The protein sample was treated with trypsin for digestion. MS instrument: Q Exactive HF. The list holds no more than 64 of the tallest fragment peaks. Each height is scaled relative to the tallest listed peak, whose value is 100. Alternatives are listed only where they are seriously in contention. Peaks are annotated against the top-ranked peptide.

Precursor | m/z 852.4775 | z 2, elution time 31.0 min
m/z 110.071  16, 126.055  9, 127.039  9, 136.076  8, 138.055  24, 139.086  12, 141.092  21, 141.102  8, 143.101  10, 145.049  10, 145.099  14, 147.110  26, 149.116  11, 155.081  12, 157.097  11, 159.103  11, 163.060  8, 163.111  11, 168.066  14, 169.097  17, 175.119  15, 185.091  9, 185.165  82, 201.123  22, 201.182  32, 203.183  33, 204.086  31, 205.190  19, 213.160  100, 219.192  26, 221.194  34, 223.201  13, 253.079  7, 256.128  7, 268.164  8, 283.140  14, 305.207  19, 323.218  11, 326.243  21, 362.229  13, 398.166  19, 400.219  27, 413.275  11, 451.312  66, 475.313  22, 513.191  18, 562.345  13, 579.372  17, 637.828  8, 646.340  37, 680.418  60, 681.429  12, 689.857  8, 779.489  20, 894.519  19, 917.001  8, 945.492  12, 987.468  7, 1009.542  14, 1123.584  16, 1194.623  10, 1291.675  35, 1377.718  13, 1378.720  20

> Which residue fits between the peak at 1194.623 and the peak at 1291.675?
Difference 97.052, in line with proline (P) (residue mass 97.053).

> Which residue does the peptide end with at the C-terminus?
Lysine, symbol K.

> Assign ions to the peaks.
y1 (451.312), y2 (579.372), y3 (680.418), y4 (779.489), y5 (894.519), y6 (1009.542), y7 (1123.584), y8 (1194.623), y9 (1291.675), y9++ (646.340), y10 (1378.720), y10++ (689.857), b2 (213.160), b3 (326.243), b4 (413.275), y2-NH3 (562.345), y9-NH3++ (637.828), a2 (185.165), int PA-CO (141.102), int SP-CO (157.097), int PA (169.097), int SP (185.091), int LS (201.123), int SPA (256.128), int PAN (283.140), int PAND (398.166), int PANDD (513.191)

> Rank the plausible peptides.
#1 VILSPANDDVTQK[iTRAQ8plex], probability 99%

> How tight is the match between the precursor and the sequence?
The computed m/z is 852.4777; the error is therefore -0.2 ppm.

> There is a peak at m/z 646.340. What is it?
m/z 646.340 corresponds to y9++, i.e. the last 9 residues (PANDDVTQK), charge 2+.